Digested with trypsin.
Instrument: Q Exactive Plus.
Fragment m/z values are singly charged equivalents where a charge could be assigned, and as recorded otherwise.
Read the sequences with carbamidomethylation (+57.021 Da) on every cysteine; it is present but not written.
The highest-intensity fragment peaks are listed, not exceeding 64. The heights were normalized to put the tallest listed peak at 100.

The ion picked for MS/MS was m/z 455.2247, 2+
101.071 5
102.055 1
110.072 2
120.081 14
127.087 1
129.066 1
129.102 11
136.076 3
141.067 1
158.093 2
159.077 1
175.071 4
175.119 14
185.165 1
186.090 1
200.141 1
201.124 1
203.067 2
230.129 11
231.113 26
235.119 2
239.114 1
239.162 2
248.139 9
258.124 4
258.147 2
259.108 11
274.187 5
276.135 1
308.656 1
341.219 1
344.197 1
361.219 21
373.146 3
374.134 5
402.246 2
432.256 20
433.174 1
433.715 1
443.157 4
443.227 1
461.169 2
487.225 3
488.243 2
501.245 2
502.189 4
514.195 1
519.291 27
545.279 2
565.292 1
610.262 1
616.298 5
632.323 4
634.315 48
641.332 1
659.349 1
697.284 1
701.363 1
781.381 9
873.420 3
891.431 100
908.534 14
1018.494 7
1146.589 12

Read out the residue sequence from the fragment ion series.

At charge 2+, a precursor m/z of 455.2247 gives a neutral mass of 908.435 Da.

y ladder, read from the C-terminal end, beginning with water plus a proton (19.018):
y1 175.119: +156.101 = R
y2 274.187: +99.068 = V
y3 361.219: +87.032 = S
y4 432.256: +71.037 = A
y5 519.291: +87.035 = S
y6 634.315: +115.024 = D
y7 781.381: +147.066 = F
Beyond the last y ion, up to the whole peptide (MH+): 128.06 = Q

The assignment is QFDSASVR, and calculation gives its mass as 908.435 Da.

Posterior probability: 0.99
Peak identities: 175.119 y1+; 274.187 y2+; 361.219 y3+; 432.256 y4+; 519.291 y5+; 634.315 y6+; 781.381 y7+; 276.135 b2+; 158.093 y1-NH3+; 308.656 y6-H2O++; 258.124 b2-H2O+; 259.108 b2-NH3+; 374.134 b3-NH3+; 461.169 b4-NH3+; 101.071 a1+; 248.139 a2+; 141.067 SA-H2O internal; 159.077 SA internal; 175.071 DS-CO internal; 203.067 DS internal; 258.147 ASV internal; 120.081 immonium F